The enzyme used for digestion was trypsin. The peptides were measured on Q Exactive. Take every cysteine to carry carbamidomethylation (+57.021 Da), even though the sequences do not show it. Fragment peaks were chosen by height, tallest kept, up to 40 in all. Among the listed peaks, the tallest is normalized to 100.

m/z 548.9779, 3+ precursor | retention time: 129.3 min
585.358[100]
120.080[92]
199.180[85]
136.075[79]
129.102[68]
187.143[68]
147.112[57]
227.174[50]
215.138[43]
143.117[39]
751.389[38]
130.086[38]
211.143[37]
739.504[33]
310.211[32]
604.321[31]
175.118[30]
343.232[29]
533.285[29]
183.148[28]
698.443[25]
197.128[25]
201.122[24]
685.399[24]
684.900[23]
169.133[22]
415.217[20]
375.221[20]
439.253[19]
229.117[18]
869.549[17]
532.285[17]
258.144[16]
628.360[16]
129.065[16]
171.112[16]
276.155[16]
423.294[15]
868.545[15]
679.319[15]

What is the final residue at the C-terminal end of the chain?
K (lysine).

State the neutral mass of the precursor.
Evaluating 3 × (m/z − 1.00728) gives 1643.912 Da.

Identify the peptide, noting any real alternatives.
#1 TLAEYQQLIPLVEK [99%]

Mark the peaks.
129.102 y1-H2O
130.086 y1-NH3
136.075 imm(Y)
147.112 y1
187.143 a2
197.128 b2-H2O
215.138 b2
258.144 y2-H2O
276.155 y2
310.211 int PLV
375.221 y3
415.217 b4
423.294 int IPLV
439.253 int PLVE
585.358 y5
698.443 y6

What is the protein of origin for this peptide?
Ubiquitin carboxyl-terminal hydrolase (UCHL5, A0A671VQX5), residues 302 to 315.

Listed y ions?
y1, y2, y3, y5 and y6.

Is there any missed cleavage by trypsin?
No, none.